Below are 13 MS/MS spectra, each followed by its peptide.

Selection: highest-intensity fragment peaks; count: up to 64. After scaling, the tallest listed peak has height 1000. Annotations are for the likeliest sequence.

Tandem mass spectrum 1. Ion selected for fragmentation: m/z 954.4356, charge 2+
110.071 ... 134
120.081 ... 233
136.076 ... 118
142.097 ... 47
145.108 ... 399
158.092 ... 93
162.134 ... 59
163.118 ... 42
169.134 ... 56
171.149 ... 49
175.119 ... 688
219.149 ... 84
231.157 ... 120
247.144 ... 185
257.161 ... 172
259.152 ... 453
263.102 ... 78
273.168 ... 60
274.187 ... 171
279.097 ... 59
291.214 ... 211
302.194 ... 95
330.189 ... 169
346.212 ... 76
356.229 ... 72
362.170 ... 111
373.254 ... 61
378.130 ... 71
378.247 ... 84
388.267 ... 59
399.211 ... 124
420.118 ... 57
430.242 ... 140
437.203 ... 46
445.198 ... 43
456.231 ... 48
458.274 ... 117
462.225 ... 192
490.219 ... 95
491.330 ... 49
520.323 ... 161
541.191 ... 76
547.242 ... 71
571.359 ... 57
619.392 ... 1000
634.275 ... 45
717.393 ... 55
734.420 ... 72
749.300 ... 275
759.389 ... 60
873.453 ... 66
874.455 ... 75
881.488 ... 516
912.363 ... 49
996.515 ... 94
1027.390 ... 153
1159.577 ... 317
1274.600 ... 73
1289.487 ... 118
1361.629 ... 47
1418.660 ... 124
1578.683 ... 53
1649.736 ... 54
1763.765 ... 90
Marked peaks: 619.39 = y5; 175.12 = y1; 881.49 = y7; 259.15 = b1; 145.11 = whole tag; 1159.58 = y9; 749.30 = b6; 120.08 = immonium F; 462.23 = a3; 247.14 = internal VF; 257.16 = y2-NH3; 274.19 = y2; 330.19 = b2; 520.32 = y4; 1027.39 = b8; 1418.66 = y12; 231.16 = a1; 136.08 = immonium Y; 1289.49 = b10; 362.17 = internal FDV; 490.22 = b3; 302.19 = a2; 996.52 = y8; 158.09 = y1-NH3; 219.15 = internal VF-CO; 263.10 = internal DF; 346.21 = internal VFV; 541.19 = internal DYDF; 1274.60 = y10; 356.23 = y3-NH3; 734.42 = y6; 547.24 = b4; 378.13 = internal DFD; 373.25 = y3; 279.10 = internal DY; 420.12 = internal C(cam)GSD; 717.39 = y6-NH3; 1649.74 = y14; 1578.68 = y13; 912.36 = b7; 1361.63 = y11; 634.28 = b5
Proposed peptide: (itraq4)-NAC(cam)GSDYDFDVFVVR (99%)
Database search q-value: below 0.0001
Organism: Mus musculus

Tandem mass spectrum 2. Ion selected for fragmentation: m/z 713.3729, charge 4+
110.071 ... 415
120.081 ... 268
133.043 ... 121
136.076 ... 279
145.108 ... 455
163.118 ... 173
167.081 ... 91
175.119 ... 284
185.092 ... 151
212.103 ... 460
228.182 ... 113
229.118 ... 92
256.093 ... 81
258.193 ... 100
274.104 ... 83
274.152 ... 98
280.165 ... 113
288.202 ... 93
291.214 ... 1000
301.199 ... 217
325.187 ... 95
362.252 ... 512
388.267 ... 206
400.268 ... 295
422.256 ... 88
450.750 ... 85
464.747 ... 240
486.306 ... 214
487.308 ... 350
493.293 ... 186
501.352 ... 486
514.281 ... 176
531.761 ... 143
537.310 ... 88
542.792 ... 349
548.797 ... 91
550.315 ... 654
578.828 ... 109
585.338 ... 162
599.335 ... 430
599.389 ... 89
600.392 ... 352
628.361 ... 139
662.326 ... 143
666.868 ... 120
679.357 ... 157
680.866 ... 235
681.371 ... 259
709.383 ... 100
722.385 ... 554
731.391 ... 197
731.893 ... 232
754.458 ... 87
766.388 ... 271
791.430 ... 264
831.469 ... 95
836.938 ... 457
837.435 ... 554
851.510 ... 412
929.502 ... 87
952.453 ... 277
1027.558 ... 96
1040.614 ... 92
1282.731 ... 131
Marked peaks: 291.21 = y1; 550.32 = y4; 837.44 = b15²⁺ isotope; 722.39 = b13-H2O²⁺; 362.25 = y2; 212.10 = internal PN; 836.94 = b15²⁺; 145.11 = whole tag; 599.34 = b11²⁺; 110.07 = immonium H; 542.79 = b10²⁺; 136.08 = immonium Y; 952.45 = y8; 766.39 = y6; 791.43 = b7; 681.37 = b12²⁺ isotope; 464.75 = b8²⁺; 680.87 = b12²⁺; 731.89 = b13²⁺ isotope; 731.39 = b13²⁺; 493.29 = y3; 514.28 = b9²⁺; 679.36 = y5; 662.33 = y5-NH3; 1027.56 = b9; 325.19 = internal PNI; 229.12 = internal ID; 274.10 = internal DAS; 256.09 = internal DAS-H2O
Proposed peptide: (itraq4)-HGGPGLQHVGLYTPNIIDASEGMAK(itraq4) (99%)
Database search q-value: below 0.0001
Organism: Mus musculus

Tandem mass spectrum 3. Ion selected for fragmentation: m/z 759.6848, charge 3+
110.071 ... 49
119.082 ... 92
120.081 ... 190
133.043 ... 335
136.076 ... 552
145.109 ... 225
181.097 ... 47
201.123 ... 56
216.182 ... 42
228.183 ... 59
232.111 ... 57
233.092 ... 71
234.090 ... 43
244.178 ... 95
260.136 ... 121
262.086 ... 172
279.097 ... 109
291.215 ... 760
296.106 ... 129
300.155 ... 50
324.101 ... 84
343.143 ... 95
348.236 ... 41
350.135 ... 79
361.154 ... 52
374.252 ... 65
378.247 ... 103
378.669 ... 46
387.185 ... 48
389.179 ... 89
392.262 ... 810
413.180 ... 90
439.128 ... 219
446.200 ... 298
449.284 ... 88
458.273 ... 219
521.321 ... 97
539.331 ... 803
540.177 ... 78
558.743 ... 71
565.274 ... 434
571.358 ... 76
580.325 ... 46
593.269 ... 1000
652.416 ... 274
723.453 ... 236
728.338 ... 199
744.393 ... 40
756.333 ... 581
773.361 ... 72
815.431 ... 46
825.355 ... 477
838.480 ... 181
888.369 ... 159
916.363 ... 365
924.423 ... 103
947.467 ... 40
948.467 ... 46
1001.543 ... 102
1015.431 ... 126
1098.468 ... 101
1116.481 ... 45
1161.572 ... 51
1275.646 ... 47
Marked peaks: 593.27 = b4; 392.26 = y2; 539.33 = y3; 291.22 = y1; 756.33 = b5; 136.08 = immonium Y; 565.27 = a4; 916.36 = b6; 133.04 = immonium C(cam); 446.20 = b3; 652.42 = y4; 723.45 = y5; 145.11 = whole tag; 439.13 = internal C(cam)YD; 728.34 = a5; 120.08 = immonium F; 838.48 = y6; 262.09 = internal TC(cam); 888.37 = a6; 296.11 = internal YC(cam)-CO; 1015.43 = b7; 260.14 = b1; 279.10 = internal YD; 1001.54 = y7; 1098.47 = b8-H2O; 521.32 = y3-H2O; 343.14 = internal C(cam)VT-H2O; 389.18 = b2; 324.10 = internal YC(cam); 350.14 = internal YDA; 540.18 = internal TC(cam)YD; 374.25 = y2-H2O; 201.12 = internal VT; 361.15 = internal C(cam)VT; 1161.57 = y8; 300.16 = internal DAL; 1116.48 = b8; 234.09 = internal TC(cam)-CO
Proposed peptide: (itraq4)-DEGFYC(cam)VTC(cam)YDALFTK(itraq4) (99%)
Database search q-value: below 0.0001
Organism: Mus musculus

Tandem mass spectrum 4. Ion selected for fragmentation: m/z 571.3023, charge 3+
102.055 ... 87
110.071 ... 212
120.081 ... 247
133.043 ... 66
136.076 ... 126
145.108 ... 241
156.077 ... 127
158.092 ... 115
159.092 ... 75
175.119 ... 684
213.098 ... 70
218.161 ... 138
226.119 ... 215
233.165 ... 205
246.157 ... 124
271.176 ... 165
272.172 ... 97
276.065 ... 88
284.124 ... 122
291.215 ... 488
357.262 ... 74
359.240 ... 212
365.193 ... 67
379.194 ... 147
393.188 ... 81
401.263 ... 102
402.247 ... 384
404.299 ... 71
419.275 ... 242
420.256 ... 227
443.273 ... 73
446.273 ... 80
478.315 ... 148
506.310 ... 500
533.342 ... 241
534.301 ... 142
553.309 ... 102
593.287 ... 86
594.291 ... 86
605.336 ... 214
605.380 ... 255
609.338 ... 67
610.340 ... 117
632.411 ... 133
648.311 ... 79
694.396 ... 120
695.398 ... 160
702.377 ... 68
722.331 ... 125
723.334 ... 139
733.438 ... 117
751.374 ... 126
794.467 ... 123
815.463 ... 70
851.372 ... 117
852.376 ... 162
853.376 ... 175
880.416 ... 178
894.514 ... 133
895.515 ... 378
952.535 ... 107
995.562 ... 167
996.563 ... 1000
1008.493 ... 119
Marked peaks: 506.31 = b3; 291.22 = y1; 402.25 = y2-NH3; 605.38 = b4; 120.08 = immonium F; 419.28 = y2; 145.11 = whole tag; 605.34 = y4; 359.24 = b2; 478.32 = a3; 534.30 = y3; 218.16 = a1; 246.16 = b1; 1008.49 = b7; 733.44 = b5; 401.26 = y2-H2O; 133.04 = immonium C(cam)
Proposed peptide: (itraq4)-TLFVQC(cam)DVADQK(itraq4) (99%)
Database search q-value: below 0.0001
Organism: Mus musculus

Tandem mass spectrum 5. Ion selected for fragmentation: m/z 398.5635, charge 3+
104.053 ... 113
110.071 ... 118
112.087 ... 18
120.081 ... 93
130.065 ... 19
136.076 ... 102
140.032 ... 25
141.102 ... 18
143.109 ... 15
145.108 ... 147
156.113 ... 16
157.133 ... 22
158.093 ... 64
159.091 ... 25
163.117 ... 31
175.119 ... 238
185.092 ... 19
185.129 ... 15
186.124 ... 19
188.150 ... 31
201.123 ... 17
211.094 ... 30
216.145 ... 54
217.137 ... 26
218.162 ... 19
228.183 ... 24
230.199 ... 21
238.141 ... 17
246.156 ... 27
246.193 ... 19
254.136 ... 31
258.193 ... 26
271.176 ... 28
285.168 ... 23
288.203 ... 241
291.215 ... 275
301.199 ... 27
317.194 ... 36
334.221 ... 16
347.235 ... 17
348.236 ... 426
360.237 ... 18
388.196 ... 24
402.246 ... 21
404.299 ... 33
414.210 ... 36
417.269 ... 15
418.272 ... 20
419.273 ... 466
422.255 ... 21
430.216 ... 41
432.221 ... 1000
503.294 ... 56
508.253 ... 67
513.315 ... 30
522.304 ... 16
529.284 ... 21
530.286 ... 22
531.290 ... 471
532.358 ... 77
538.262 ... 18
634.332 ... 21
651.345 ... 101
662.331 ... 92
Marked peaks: 432.22 = b3; 531.29 = b4; 419.27 = y3; 348.24 = y2; 291.22 = y1; 145.11 = whole tag; 104.05 = immonium M; 662.33 = b5; 532.36 = y4; 503.29 = a4; 216.15 = b1; 317.19 = b2; 414.21 = b3-H2O; 188.15 = a1; 157.13 = internal IA-CO; 402.25 = y3-NH3; 634.33 = a5; 185.13 = internal IA
Proposed peptide: (itraq4)-ATDVMIAGK(itraq4) (99%)
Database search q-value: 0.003

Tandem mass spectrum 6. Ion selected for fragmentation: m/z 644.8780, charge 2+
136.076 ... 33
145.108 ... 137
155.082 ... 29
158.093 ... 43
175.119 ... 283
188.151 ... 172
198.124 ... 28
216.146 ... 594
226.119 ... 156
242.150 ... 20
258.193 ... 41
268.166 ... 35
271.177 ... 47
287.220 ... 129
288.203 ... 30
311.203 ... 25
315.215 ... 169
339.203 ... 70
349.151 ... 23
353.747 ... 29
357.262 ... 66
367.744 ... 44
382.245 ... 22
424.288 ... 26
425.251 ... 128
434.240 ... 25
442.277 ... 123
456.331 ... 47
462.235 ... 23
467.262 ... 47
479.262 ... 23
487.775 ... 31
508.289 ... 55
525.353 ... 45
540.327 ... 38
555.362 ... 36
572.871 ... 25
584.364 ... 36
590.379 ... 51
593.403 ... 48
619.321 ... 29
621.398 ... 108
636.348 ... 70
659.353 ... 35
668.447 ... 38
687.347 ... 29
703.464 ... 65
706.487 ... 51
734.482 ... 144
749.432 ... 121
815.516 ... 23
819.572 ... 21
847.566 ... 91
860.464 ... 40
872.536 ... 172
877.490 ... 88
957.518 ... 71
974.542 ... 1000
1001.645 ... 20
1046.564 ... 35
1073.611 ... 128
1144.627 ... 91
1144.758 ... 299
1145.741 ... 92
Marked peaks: 974.54 = y8; 216.15 = b1; 175.12 = y1; 188.15 = a1; 315.22 = b2; 226.12 = internal PQ; 145.11 = whole tag; 287.22 = a2; 1073.61 = y9; 749.43 = y6; 877.49 = y7; 957.52 = y8-NH3; 339.20 = internal PQL; 636.35 = y5; 508.29 = y4; 467.26 = internal PQLQ; 271.18 = y2-NH3; 158.09 = y1-NH3; 860.46 = y7-NH3; 540.33 = b4; 136.08 = immonium Y; 487.78 = y8²⁺; 288.20 = y2; 619.32 = y5-NH3; 687.35 = internal PQLQGY; 198.12 = internal PQ-CO; 434.24 = y3-NH3; 349.15 = internal QGY; 462.24 = internal LQGY; 479.26 = y8-NH3²⁺; 242.15 = internal QL
Proposed peptide: (itraq4)-AVPQLQGYLR (99%)
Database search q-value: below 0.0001
Organism: Mus musculus

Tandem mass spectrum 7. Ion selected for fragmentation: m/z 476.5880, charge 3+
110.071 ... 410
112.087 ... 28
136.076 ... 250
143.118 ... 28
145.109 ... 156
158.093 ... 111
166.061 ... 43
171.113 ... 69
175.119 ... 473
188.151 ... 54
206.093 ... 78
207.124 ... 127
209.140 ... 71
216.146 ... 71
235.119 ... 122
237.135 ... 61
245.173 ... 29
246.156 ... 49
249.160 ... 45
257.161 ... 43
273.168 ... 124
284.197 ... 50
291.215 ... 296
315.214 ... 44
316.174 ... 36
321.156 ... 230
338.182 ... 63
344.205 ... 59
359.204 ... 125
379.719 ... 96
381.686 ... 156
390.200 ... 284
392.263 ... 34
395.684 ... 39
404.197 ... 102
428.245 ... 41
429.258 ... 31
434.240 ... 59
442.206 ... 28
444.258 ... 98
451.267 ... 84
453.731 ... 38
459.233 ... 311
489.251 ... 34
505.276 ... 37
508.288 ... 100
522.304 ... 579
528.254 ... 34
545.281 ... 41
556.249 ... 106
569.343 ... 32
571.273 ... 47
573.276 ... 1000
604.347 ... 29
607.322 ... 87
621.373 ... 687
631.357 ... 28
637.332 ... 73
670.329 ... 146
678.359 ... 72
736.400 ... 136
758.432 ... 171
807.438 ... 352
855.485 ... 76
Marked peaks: 573.28 = b4; 621.37 = y5; 522.30 = y4; 175.12 = y1; 110.07 = immonium H; 459.23 = b3; 136.08 = immonium Y; 321.16 = y2-NH3; 758.43 = y6; 145.11 = whole tag; 670.33 = b5; 207.12 = internal PH-CO; 273.17 = b1; 235.12 = internal PH; 158.09 = y1-NH3; 556.25 = b4-NH3; 404.20 = b6²⁺; 379.72 = y6²⁺; 451.27 = y3; 855.49 = y7; 209.14 = internal HV-CO; 171.11 = internal VA; 338.18 = y2; 237.14 = internal HV; 434.24 = y3-NH3; 344.21 = b2; 284.20 = internal VAL; 428.25 = y7²⁺; 545.28 = a4; 395.68 = b6-NH3²⁺; 453.73 = b7²⁺; 505.28 = y4-NH3; 489.25 = b8²⁺; 245.17 = a1; 604.35 = y5-NH3; 143.12 = internal VA-CO; 112.09 = immonium R-NH3; 442.21 = b3-NH3
Proposed peptide: (itraq4)-QADNPHVALYR (99%)
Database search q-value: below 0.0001
Organism: Mus musculus

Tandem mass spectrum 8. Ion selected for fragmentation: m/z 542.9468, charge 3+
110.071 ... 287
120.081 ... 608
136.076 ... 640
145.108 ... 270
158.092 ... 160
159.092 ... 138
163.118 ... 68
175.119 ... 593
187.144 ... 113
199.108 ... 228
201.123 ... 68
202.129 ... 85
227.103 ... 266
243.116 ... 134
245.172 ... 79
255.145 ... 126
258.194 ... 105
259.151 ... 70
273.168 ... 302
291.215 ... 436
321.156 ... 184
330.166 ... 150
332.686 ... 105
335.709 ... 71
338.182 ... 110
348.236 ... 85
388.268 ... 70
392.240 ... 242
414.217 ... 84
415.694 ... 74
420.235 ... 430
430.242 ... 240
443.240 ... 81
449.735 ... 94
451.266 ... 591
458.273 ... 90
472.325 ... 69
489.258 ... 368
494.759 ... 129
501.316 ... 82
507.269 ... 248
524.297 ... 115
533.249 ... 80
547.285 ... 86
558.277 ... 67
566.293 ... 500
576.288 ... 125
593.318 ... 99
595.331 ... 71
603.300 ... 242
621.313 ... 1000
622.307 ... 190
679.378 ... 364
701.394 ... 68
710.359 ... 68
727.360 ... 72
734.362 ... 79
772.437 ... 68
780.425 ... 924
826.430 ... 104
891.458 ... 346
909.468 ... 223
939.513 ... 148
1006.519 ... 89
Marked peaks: 621.31 = b5; 780.43 = y6; 136.08 = immonium Y; 120.08 = immonium F; 175.12 = y1; 451.27 = y3; 566.29 = y4; 420.24 = b3; 489.26 = b4-H2O; 679.38 = y5; 891.46 = y7-H2O; 273.17 = b2; 145.11 = whole tag; 227.10 = internal PE; 507.27 = b4; 603.30 = b5-H2O; 392.24 = a3; 199.11 = internal PE-CO; 909.47 = y7; 321.16 = y2-NH3; 158.09 = y1-NH3; 330.17 = internal TLD; 494.76 = y8-H2O²⁺; 338.18 = y2; 593.32 = a5; 1006.52 = y8; 202.13 = b1; 245.17 = a2
Proposed peptide: (itraq4)-GAFSNPETLDLYR (99%)
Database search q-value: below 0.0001
Organism: Mus musculus

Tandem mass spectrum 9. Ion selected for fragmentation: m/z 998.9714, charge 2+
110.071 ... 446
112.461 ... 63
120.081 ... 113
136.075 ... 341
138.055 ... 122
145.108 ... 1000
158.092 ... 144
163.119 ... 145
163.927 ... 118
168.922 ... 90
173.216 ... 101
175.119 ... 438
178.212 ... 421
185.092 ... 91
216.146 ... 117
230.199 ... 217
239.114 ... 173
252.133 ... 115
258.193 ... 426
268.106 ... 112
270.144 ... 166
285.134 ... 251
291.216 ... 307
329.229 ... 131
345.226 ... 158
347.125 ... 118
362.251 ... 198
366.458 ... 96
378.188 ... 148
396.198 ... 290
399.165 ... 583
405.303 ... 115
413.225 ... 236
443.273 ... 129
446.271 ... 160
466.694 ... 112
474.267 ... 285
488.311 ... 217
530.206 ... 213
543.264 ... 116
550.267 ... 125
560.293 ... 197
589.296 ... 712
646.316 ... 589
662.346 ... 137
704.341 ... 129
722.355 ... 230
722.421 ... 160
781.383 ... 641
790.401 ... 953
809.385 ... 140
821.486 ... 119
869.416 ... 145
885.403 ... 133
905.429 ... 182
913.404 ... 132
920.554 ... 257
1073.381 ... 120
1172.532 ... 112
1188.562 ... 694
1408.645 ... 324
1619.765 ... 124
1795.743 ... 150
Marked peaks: 145.11 = whole tag; 790.40 = y6; 589.30 = b4; 1188.56 = y9; 781.38 = a6; 646.32 = b5; 399.17 = internal PWD; 110.07 = immonium H; 175.12 = y1; 258.19 = b1; 136.08 = immonium Y; 1408.65 = y11; 396.20 = y3-NH3; 474.27 = b3; 285.13 = internal FH; 413.23 = y3; 230.20 = a1; 530.21 = internal PWDM; 560.29 = y4; 905.43 = y7; 239.11 = internal HT; 446.27 = a3; 345.23 = b2; 158.09 = y1-NH3; 809.39 = b6; 543.26 = y4-NH3; 120.08 = immonium F
Proposed peptide: (itraq4)-ISEDGYPWDMVFHTR (99%)
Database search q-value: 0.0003
Organism: Mus musculus

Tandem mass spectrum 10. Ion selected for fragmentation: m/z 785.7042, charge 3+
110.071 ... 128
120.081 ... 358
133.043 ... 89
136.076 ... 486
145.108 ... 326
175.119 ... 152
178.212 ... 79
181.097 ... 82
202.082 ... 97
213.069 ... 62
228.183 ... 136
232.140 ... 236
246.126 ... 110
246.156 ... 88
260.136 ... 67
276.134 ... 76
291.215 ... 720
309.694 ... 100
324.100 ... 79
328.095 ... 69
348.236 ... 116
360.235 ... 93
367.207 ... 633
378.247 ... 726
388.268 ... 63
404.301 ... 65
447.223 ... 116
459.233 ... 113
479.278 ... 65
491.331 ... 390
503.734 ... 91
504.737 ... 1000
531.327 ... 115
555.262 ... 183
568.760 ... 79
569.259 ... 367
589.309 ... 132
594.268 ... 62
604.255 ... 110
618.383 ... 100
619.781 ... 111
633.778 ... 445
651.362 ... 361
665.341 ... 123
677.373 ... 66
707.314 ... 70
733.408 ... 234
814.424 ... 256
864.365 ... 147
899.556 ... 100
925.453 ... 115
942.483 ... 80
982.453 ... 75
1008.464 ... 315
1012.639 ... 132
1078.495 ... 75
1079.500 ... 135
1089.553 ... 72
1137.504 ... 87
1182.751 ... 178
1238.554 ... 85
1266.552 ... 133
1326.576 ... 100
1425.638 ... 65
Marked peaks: 504.74 = b6²⁺; 378.25 = y2; 291.22 = y1; 367.21 = b4²⁺; 136.08 = immonium Y; 633.78 = b8²⁺; 491.33 = y3; 569.26 = b7²⁺; 651.36 = y4; 120.08 = immonium F; 145.11 = whole tag; 1008.46 = b6; 814.42 = y5; 232.14 = b1; 733.41 = b4; 1266.55 = b8; 447.22 = b5²⁺; 925.45 = y6-NH3; 309.69 = b3²⁺; 618.38 = b3; 360.24 = y2-H2O; 133.04 = immonium C(cam); 1137.50 = b7; 1238.55 = a8; 942.48 = y6; 324.10 = internal YC(cam); 276.13 = internal FQ; 1089.55 = y7; 707.31 = b9²⁺
Proposed peptide: (itraq4)-SK(itraq4)NDC(cam)DEEFQYC(cam)LSK(itraq4) (99%)
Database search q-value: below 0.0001
Organism: Mus musculus

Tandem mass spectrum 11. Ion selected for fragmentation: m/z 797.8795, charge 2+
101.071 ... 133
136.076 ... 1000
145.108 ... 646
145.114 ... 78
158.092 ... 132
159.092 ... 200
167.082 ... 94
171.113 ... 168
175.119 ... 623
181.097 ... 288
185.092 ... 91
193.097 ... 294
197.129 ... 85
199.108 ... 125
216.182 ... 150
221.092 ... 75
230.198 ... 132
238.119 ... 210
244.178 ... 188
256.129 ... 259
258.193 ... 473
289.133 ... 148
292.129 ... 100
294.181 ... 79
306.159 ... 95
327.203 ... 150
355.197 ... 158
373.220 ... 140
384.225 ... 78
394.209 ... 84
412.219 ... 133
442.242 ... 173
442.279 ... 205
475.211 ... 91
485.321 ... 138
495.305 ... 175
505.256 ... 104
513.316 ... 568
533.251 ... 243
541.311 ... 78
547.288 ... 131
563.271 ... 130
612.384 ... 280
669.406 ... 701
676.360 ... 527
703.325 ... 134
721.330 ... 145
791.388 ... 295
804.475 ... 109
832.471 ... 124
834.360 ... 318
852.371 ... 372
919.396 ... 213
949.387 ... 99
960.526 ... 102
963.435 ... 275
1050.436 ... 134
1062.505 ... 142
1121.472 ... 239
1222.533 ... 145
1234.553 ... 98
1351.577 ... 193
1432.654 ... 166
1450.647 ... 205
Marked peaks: 145.11 = whole tag; 175.12 = y1; 676.36 = y5; 791.39 = y6; 963.44 = y8; 533.25 = b3; 919.40 = b7; 159.09 = immonium W; 1351.58 = y11; 244.18 = b1; 216.18 = a1; 289.13 = y2-NH3; 1222.53 = y10; 1062.51 = y9; 373.22 = b2; 158.09 = y1-NH3; 563.27 = y4; 505.26 = a3; 306.16 = y2; 475.21 = y3-NH3
Proposed peptide: (itraq4)-VEC(cam)VGDDIAWMR (99%)
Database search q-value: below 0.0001
Organism: Mus musculus

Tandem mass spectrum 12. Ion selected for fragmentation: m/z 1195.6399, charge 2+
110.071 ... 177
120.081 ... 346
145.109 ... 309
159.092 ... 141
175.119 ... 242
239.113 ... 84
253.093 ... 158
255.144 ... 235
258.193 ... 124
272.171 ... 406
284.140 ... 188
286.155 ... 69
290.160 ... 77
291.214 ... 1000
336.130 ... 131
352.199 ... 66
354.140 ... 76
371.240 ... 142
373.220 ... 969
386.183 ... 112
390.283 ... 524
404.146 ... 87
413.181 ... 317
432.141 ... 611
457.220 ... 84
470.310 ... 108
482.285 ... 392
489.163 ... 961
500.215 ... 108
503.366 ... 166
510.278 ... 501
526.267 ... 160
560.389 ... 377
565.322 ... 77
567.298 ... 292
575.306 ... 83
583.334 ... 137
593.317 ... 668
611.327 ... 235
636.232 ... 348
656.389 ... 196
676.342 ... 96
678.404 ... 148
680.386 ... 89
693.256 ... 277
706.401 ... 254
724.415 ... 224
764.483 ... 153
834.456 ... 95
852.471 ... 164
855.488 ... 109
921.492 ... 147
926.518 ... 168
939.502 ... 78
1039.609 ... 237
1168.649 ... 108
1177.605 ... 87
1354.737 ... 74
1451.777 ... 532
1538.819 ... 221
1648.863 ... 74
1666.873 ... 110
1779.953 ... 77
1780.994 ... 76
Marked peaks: 373.22 = b2; 593.32 = b4-H2O; 1451.78 = y12; 510.28 = b3; 272.17 = y2; 482.29 = a3; 413.18 = internal PWE; 145.11 = whole tag; 706.40 = b5-H2O; 175.12 = y1; 1039.61 = y9; 255.14 = y2-NH3; 611.33 = b4; 724.42 = b5; 1538.82 = y13; 656.39 = y5; 284.14 = internal PW; 110.07 = immonium H; 926.52 = y8; 852.47 = b6; 526.27 = internal PWEI; 253.09 = internal DH; 921.49 = b7-H2O; 371.24 = y3; 159.09 = immonium W; 583.33 = a4; 336.13 = internal DHT-H2O; 258.19 = b1; 386.18 = internal AQW; 1666.87 = y14; 855.49 = y7; 1168.65 = y10; 470.31 = y4; 500.22 = internal SPWE; 676.34 = b10²⁺; 834.46 = b6-H2O; 239.11 = internal HT; 457.22 = internal AAQW; 939.50 = b7; 1779.95 = y15; 354.14 = internal DHT; 1354.74 = y11; 1648.86 = y14-H2O; 286.16 = internal WV; 352.20 = internal HTL
Proposed peptide: (itraq4)-LDHTLQSPWEIAAQWVVPR (99%)
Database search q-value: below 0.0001
Organism: Mus musculus

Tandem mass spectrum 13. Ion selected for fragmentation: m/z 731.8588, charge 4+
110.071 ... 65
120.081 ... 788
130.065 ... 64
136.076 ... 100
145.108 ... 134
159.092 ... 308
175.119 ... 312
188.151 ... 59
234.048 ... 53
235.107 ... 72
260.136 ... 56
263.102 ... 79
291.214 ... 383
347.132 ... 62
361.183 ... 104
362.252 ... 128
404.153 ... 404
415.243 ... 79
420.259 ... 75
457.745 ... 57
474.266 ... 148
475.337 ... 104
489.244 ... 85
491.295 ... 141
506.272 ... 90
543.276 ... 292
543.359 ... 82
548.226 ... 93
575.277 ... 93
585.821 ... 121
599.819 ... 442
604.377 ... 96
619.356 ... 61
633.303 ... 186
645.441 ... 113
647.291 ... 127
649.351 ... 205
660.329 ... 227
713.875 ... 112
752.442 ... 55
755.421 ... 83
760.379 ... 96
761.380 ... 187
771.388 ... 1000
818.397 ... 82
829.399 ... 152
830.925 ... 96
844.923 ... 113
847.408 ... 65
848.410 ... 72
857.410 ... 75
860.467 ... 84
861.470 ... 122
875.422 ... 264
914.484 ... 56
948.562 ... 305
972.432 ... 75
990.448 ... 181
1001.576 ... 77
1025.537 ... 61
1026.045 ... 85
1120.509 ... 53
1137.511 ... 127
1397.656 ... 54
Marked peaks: 771.39 = b13²⁺; 120.08 = immonium F; 599.82 = b10²⁺; 175.12 = y1; 543.28 = b9²⁺; 875.42 = y9; 660.33 = y6; 649.35 = b11²⁺; 761.38 = y7; 990.45 = y10; 474.27 = y4; 145.11 = whole tag; 1137.51 = y11; 844.92 = b14²⁺; 713.88 = b12²⁺; 361.18 = y3; 818.40 = y8; 415.24 = b3; 263.10 = internal DF; 972.43 = y10-H2O; 857.41 = y9-H2O; 235.11 = internal DF-CO; 188.15 = a1; 457.75 = b7²⁺; 914.48 = b7
Proposed peptide: (itraq4)-AQALDRDGNLVEDFVFDGGTGEIADR (99%)
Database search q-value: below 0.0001
Organism: Mus musculus

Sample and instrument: This sample is of Mus musculus origin. The sample: material: sperm; itraq mix: Cmtm4 knockout and wild type. Peptides were generated by digestion with trypsin. Spectra were acquired on Q Exactive.